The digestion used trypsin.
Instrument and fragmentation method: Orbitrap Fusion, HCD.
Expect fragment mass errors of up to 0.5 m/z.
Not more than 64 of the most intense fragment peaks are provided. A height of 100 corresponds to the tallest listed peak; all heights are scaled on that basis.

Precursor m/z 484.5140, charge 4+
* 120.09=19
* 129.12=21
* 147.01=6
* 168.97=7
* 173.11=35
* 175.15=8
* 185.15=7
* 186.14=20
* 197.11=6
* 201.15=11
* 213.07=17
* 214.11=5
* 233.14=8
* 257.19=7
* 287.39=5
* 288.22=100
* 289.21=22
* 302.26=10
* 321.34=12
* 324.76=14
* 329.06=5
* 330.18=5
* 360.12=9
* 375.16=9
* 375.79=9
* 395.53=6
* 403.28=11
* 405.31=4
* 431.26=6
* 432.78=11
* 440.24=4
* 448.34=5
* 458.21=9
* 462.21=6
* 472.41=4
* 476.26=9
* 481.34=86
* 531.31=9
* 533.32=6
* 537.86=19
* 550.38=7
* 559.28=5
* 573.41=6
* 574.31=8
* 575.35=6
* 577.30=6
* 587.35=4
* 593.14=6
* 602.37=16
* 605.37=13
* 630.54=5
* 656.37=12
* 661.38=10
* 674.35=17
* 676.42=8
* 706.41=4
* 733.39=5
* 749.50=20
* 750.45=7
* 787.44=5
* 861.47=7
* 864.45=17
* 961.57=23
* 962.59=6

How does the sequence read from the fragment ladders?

From precursor m/z 484.5140 and charge 4+, the neutral mass comes to 1934.027 Da.

y ladder (C-terminus first), start = water + proton (19.018):
y1 175.15: +156.13 = R
y2 288.22: +113.07 = L/I
y3 403.28: +115.06 = D
y4 531.31: +128.03 = K/Q
y5 602.37: +71.06 = A
y6 749.50: +147.13 = F
y7 864.45: +114.95 = D
y8 961.57: +97.12 = P
From the last y ion to the intact peptide (MH+): 973.46 = a gap that this step does not resolve

b ions, from the N-terminus, starting at a proton (1.007):
b2 201.15: +200.14 = a mass that would fit A + E, or L/I + S, or T + V
b4 458.21: +257.06 = a mass that would fit A + W, or C(+57.02) + P, or E + K/Q, or R + T
b5 605.37: +147.16 = F
b6 676.42: +71.05 = A
b7 733.39: +56.97 = G
b8 861.47: +128.08 = K/Q

From b 861.47, y 961.57 and the neutral mass: 113.00 = L/I

Sequence with mass gaps: [200.14 Da][257.06 Da]FAG(K/Q)LPDFA(K/Q)DLR. L stands for leucine or isoleucine, which have the same mass.

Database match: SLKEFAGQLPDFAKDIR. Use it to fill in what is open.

200.14 Da is SL, whose residues add up to 200.116.
257.06 Da is KE, whose residues add up to 257.138.
Peptide mass: 1934.026 Da (calculated).

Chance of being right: 99%
Marked peaks:
120.09 → imm F
173.11 → a2
175.15 → y1
201.15 → b2
288.22 → y2
321.34 → y8³⁺
375.16 → y6²⁺
403.28 → y3
431.26 → b8²⁺
432.78 → y7²⁺
440.24 → b4-H2O
458.21 → b4
481.34 → y8²⁺
531.31 → y4
537.86 → y9²⁺
587.35 → b5-H2O
602.37 → y5
605.37 → b5
630.54 → y11²⁺
676.42 → b6
733.39 → b7
749.50 → y6
750.45 → y6 isotope
861.47 → b8
864.45 → y7
961.57 → y8
962.59 → y8 isotope